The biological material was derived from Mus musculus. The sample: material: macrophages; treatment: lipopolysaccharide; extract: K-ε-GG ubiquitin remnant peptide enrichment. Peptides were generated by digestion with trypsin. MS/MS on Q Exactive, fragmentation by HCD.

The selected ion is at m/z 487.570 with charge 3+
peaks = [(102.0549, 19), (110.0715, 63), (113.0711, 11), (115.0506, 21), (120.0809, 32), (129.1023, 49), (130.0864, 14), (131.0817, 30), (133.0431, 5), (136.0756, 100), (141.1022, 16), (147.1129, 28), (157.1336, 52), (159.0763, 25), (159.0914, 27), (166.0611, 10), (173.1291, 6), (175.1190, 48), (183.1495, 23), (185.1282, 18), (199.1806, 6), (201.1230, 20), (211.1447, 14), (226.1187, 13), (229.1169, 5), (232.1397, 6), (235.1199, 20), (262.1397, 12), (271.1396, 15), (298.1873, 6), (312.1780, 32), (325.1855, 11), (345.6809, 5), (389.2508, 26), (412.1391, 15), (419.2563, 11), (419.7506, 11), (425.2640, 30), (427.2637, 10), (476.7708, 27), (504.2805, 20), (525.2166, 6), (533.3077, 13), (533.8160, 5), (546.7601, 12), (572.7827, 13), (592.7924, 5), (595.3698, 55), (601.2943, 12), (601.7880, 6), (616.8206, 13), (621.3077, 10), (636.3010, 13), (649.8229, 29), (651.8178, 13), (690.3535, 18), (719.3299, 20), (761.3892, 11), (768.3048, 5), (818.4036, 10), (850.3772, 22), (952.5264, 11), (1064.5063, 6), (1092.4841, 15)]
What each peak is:
147.1129: y1
389.2508: y2
504.2805: y3
690.3535: y4
345.6809: y4^2
761.3892: y5
818.4036: y6
1092.4841: y8
651.8178: y10^2
159.0763: b2
129.1023: y1-H2O
130.0864: y1-NH3
131.0817: a2
133.0431: Imm-C(cam)
159.0914: Imm-W
Best hit: ASPLNC[+57.0215]GAWDK[+114.0429]K (99%)
Chemical formula: C62H97N19O20S | Calculated monoisotopic mass: 1459.6878 Da | Explained intensity: 24% | Protein match: WD repeat and FYVE domain-containing protein 3 (Wdfy3, Q6VNB8) | Protein positions: 947-958 | Specificity: one end was not made by the enzyme